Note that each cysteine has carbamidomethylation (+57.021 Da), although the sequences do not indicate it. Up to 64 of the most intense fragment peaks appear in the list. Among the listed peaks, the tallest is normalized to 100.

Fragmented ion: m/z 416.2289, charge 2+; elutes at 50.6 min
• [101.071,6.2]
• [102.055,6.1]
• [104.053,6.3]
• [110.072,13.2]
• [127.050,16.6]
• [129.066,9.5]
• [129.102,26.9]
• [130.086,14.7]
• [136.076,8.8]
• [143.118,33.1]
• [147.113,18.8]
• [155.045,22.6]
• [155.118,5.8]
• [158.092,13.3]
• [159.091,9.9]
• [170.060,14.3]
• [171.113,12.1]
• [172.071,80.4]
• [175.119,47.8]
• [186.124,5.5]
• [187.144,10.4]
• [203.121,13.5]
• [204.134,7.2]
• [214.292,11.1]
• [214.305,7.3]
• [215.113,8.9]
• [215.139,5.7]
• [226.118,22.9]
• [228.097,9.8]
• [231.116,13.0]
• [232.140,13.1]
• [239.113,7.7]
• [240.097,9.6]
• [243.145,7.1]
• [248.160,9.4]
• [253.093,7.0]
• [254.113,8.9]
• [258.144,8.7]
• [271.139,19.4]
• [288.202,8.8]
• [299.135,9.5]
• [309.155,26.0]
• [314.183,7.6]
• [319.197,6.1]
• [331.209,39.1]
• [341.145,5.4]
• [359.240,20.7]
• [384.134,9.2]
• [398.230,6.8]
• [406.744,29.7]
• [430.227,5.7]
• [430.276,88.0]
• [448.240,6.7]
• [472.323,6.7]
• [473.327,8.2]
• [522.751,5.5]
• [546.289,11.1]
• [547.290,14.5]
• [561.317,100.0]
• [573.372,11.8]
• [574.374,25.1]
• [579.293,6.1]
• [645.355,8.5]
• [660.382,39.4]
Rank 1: GNVMVVGR
Estimated confidence: 0.99
Error: -0.0 ppm
Bonds covered: 6 of 7
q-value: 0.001
Precursor neutral mass: 830.443 Da
Explained peaks: 175.119 = y1, 232.140 = y2, 331.209 = y3, 430.276 = y4, 561.317 = y5, 660.382 = y6, 172.071 = b2, 271.139 = b3, 158.092 = y1-NH3, 215.113 = y2-NH3, 314.183 = y3-NH3, 155.045 = b2-NH3, 254.113 = b3-NH3, 243.145 = a3, 203.121 = internal VM-CO, 231.116 = internal VM, 104.053 = Imm-M

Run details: Sample details: organism: microbial mat metagenome (Epsilon- and Gammaproteobacteria); material: filamentous microbial biofilm; setting: shallow-water marine gas vent, about 3 m depth; extract: total protein, Laemmli buffer and urea, in-gel trypsin digest; method: label-free nanoLC-MS/MS, C18, Q Exactive HF, data-dependent acquisition. Digestion protease: trypsin.